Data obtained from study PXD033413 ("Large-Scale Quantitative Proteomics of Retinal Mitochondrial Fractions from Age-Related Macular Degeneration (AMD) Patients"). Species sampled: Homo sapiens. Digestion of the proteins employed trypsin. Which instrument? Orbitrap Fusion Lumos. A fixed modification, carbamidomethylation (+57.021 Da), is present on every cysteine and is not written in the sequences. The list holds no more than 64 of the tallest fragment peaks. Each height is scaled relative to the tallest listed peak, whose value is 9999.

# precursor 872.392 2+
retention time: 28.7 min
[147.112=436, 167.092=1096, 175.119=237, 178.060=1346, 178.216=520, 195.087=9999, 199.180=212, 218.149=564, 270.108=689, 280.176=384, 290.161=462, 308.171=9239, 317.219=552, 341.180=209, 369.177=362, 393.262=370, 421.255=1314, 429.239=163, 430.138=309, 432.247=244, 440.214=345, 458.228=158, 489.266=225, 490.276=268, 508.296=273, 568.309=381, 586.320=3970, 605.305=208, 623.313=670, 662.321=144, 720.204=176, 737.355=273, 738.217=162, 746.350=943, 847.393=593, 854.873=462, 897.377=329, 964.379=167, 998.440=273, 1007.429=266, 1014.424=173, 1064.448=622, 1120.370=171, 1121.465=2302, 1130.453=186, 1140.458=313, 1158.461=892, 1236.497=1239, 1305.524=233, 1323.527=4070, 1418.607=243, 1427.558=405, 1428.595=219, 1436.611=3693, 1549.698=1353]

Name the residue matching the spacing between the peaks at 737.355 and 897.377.
The match is cysteine (C) with carbamidomethylation: gap 160.022, residue mass 160.031.

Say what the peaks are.
147.112 is y1; 218.149 is y2; 317.219 is y3; 432.247 is y4; 489.266 is y5; 586.320 is y6; 746.350 is y7; 847.393 is y8; 1007.429 is y9; 1064.448 is y10; 1121.465 is y11; 1236.497 is y12; 1323.527 is y13; 1436.611 is y14; 1549.698 is y15; 195.087 is b2; 308.171 is b3; 421.255 is b4; 623.313 is b6; 737.355 is b8; 369.177 is b8++; 897.377 is b9; 998.440 is b10; 1158.461 is b11; 1427.558 is b14; 568.309 is y6-H2O; 1305.524 is y13-H2O; 1418.607 is y14-H2O; 290.161 is b3-H2O; 490.276 is b5-H2O; 605.305 is b6-H2O; 662.321 is b7-H2O; 1140.458 is b11-H2O; 167.092 is a2; 280.176 is a3; 393.262 is a4; 270.108 is PGD internal; 430.138 is CPGD internal; 440.214 is PGDVA internal

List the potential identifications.
1. GHIISDGGCTCPGDVAK (0.99)

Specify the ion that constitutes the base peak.
Peak m/z 195.087 -> b2: the first 2 residues (GH), charge 1+.